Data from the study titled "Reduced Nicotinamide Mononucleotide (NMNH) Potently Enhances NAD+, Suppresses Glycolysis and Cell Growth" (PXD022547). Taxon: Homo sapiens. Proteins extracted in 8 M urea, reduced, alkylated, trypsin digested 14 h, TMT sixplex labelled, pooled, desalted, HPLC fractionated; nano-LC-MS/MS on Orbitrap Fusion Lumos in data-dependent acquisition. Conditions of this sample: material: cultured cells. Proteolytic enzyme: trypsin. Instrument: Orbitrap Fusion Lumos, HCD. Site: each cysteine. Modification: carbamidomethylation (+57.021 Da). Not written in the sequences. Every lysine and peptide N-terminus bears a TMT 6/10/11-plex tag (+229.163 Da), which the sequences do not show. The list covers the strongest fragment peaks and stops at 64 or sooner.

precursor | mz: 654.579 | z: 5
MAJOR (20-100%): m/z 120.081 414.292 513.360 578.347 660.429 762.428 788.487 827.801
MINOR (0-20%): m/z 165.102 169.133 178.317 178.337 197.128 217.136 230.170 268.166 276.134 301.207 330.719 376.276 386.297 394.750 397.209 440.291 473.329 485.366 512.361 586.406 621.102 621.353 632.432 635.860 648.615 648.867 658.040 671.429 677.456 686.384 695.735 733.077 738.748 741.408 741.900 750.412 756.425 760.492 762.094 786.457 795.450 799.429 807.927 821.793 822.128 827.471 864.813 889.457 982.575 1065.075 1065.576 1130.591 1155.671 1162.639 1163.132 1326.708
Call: ALVFQPVAELKDQTDFEHRIPK
Confidence: 99%
PTMs: only the fixed ones | Molecular formula: C142[13C]12H245N34[15N]3O40 | Calculated monoisotopic mass: 3267.8588 Da | Cleavages seen: 18 of 21 | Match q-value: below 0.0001 | Protein match: ATP-dependent 6-phosphofructokinase, muscle type (PFKM, P08237) | Location: 717-738
Identified fragments: 376.276 y1, 473.329 y2, 440.291 y5^2, 578.347 y7^2, 635.860 y8^2, 686.384 y9^2, 750.412 y10^2, 807.927 y11^2, 658.040 y12^3, 695.735 y13^3, 738.748 y14^3, 762.428 y15^3, 795.450 y16^3, 827.801 y17^3, 301.207 b1, 414.292 b2, 513.360 b3, 660.429 b4, 788.487 b5, 741.408 y10-H2O^2, 741.900 y10-NH3^2, 386.297 a2, 485.366 a3, 632.432 a4, 760.492 a5, 169.133 int(PV-CO), 197.128 int(PV), 268.166 int(PVA), 276.134 int(FQ), 397.209 int(PVAE), 671.429 int(AELK), 120.081 imm. F, 230.170 tag ion